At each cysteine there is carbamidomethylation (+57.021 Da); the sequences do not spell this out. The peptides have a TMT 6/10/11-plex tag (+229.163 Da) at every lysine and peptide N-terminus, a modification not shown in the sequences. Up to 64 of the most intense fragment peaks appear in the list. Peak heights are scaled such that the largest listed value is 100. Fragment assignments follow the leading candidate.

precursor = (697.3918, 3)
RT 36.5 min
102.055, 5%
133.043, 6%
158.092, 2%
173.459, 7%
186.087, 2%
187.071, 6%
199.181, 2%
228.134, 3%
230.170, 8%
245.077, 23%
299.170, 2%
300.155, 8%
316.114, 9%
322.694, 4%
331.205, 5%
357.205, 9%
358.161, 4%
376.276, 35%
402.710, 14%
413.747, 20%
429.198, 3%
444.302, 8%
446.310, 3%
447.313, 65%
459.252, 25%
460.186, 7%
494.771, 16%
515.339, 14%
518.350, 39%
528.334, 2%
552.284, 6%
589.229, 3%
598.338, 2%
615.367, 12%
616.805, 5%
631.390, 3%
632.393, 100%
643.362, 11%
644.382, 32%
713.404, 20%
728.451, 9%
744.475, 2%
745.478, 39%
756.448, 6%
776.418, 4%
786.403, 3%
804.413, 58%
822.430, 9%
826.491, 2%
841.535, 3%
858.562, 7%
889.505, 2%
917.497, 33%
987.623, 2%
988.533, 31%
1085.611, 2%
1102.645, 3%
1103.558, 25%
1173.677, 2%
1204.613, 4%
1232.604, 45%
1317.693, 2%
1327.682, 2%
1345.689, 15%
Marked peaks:
ion	m/z
y(1) +K	376.276
y(2) +A	447.313
y(3) +A	518.350
y(4) +N	632.393
y(5) +I	745.478
y(6) +L	858.562
y(9) +ADE	1173.677
b(2) +TI	444.302
b(3) +A	515.339
b(4) +E	644.382
b(5) +C	804.413
b(6) +L	917.497
b(7) +A	988.533
b(8) +D	1103.558
b(9) +E	1232.604
b(10) +L	1345.689
y(4)-NH3	615.367
y(5)-NH3	728.451
y(6)-NH3	841.535
y(8)-NH3	1085.611
b(5)-H2O	786.403
b(10)-H2O	1327.682
a(5)	776.418
a(6)	889.505
a(9)	1204.613
a(10)	1317.693
internal-NA-CO	158.092
internal-NA	186.087
internal-AD	187.071
internal-IN	228.134
internal-DE	245.077
internal-INA	299.170
internal-LAD	300.155
internal-ADE	316.114
internal-DEL	358.161
internal-LADE	429.198
internal-CLAD	460.186
imm E	102.055
imm C(cam)	133.043
whole tag	230.170
Match: TIAECLADELINAAK - 0.99
Precursor error: +2.0 ppm; Share of listed intensity explained: 79%; Backbone bonds with an ion: 13 of 14; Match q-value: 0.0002; Protein: Small ribosomal subunit protein uS7 (RPS5, P46782); Position in protein: 168-182; Observed mass: 2089.154 Da; Order not shown by the fragments: T1-I2

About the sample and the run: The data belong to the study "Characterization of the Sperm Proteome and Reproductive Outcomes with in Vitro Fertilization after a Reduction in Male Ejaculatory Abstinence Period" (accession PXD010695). Taxon: Homo sapiens. Sample details: material: sperm from semen; clinical group: normal. Cleavage enzyme: trypsin. The instrument was Orbitrap Fusion, and the fragmentation method was HCD.